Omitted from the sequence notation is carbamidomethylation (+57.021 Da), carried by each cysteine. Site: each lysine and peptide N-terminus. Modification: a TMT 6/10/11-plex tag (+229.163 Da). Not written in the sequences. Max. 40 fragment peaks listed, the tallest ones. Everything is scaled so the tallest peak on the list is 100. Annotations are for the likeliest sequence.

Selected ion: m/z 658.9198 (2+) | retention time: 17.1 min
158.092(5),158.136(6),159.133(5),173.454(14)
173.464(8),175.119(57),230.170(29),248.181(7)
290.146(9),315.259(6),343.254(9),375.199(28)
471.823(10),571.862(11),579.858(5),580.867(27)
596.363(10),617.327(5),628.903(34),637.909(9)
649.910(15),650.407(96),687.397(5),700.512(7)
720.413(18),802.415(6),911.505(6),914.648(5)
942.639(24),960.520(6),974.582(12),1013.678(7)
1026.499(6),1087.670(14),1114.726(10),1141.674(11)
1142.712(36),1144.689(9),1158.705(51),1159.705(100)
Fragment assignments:
175.119 → y(1)
375.199 → y(3)
617.327 → y(5)
974.582 → y(6)
343.254 → b(1)
700.512 → b(2)
942.639 → b(4)
471.823 → b(4)(2+)
1013.678 → b(5)
1142.712 → b(6)
571.862 → b(6)(2+)
158.092 → y(1)-NH3
315.259 → a(1)
914.648 → a(4)
1114.726 → a(6)
649.910 → parent-H2O(2+)
650.407 → parent-NH3(2+)
230.170 → tag ion
Best match: IKLEAER, probability 60% / other, probability 40%
Observed mass: 1315.825 Da

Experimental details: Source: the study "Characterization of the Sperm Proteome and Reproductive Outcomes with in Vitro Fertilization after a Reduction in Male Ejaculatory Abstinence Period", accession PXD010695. The sample analysed here came from Homo sapiens. Conditions of this sample: material: sperm from semen; clinical group: normal. Proteolysis was carried out with trypsin. Fragmentation: HCD; instrument: Orbitrap Fusion.